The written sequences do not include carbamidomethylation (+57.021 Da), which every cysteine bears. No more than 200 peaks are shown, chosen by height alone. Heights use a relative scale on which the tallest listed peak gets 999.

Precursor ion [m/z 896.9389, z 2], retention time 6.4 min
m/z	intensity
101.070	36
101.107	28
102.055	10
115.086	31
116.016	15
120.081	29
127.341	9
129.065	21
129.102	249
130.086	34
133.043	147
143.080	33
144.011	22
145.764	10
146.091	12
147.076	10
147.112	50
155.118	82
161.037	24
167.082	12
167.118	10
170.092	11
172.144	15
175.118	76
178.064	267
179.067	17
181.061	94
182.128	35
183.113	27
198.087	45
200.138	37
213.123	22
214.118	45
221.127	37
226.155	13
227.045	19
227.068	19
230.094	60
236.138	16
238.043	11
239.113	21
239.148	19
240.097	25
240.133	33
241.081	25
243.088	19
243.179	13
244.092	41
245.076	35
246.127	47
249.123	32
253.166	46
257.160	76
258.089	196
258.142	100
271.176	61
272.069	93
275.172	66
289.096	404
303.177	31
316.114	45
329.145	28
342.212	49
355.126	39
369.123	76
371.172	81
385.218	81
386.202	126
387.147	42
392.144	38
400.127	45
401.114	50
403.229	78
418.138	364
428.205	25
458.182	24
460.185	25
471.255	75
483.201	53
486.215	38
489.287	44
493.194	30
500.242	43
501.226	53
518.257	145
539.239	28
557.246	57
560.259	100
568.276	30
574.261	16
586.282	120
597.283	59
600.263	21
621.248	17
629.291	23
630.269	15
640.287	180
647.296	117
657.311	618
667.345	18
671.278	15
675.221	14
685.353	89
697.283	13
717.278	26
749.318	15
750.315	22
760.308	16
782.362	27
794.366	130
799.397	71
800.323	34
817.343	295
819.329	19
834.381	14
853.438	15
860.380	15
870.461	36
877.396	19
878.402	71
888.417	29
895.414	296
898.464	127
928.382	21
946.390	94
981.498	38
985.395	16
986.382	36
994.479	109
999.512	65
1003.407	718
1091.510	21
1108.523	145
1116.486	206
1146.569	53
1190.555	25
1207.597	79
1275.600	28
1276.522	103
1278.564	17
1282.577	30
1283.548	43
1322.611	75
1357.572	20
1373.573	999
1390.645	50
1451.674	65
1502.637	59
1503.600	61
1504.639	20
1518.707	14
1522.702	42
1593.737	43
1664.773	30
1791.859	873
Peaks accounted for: y1 = 147.112, y2 = 275.172, y3 = 403.229, y4 = 518.257, y5 = 647.296, y6 = 794.366, y8 = 994.479, y9 = 1108.523, y10 = 1207.597, y11 = 1322.611, y12 = 1451.674, y13 = 1522.702, y14 = 1593.737, y15 = 1664.773, b2 = 200.138, b3 = 271.176, b4 = 342.212, b5 = 471.255, b6 = 586.282, b7 = 685.353, b8 = 799.397, b10 = 999.512, b11 = 1146.569, b12 = 1275.600, b13 = 1390.645, b14 = 1518.707, y1-H2O = 129.102, y1-NH3 = 130.086, y2-H2O = 257.160, y2-NH3 = 258.142, y3-H2O = 385.218, y3-NH3 = 386.202, y4-H2O = 500.242, y4-NH3 = 501.226, y5-H2O = 629.291, y5-NH3 = 630.269, y7-H2O = 877.396, y9-NH3 = 1091.510, y10-NH3 = 1190.555, b2-H2O = 182.128, b2-NH3 = 183.113, b3-H2O = 253.166, b6-H2O = 568.276, b7-H2O = 667.345, b8-NH3 = 782.362, b10-H2O = 981.498, a1 = 101.107, a2 = 172.144, a3 = 243.179, precursor-NH3²⁺ = 888.417, int(AAA) = 214.118, int(AED) = 316.114, int(DVN) = 329.145, int(FED) = 392.144, int(TFED) = 493.194, immonium Q = 101.070, immonium E = 102.055, immonium F = 120.081
Call: KAAAEDVNVTFEDQQK
Match probability: 0.99
Mods: none
Chemical formula: C76H121N21O29
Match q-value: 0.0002
Observed mass: 1791.863 Da
Another precursor seems to contribute: CQEPCIGECPPCQR, charge 2, m/z 895.86; its peaks: y1 = 175.118, b2 = 289.096, y2 = 303.177, b3 = 418.138, y4 = 560.259, y5 = 657.311, b5 = 675.221, y6 = 817.343, y7 = 946.390, y8 = 1003.407, y9 = 1116.486, y10 = 1276.522, y11 = 1373.573

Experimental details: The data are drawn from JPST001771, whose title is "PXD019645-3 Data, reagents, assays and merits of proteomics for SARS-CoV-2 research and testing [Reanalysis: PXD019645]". Digestion was done with trypsin. Analysis was carried out on Orbitrap Fusion Lumos.